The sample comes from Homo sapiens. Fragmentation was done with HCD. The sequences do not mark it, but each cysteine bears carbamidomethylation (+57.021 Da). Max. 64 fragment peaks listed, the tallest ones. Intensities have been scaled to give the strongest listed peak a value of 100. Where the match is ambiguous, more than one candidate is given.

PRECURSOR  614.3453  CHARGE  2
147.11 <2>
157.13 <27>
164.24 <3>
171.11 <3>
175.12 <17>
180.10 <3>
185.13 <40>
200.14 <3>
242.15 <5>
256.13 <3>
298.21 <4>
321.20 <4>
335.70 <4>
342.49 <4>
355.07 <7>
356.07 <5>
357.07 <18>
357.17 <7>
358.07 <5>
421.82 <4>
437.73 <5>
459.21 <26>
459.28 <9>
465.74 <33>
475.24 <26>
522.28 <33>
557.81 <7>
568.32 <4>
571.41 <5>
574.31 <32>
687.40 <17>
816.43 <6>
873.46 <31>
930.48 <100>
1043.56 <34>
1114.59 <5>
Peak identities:
157.13 → a2
171.11 → int. LG
175.12 → y1
185.13 → b2
242.15 → int. ALG
298.21 → b3
357.17 → int. LGGE
465.74 → y8++
475.24 → y3
522.28 → y9++
557.81 → y10++
574.31 → y4
687.40 → y5
816.43 → y6
873.46 → y7
930.48 → y8
1043.56 → y9
1114.59 → y10
Putative IDs:
#1 LALGGELVYHR - 0.99
Elemental formula: C56H90N16O15
Monoisotopic mass: 1226.6772 Da
Matched intensity: 79%
Backbone bonds with an ion: 9 of 10
From protein: Mitochondrial import receptor subunit TOM40 homolog (TOMM40, O96008)
Location: 229-239
Organism: Homo sapiens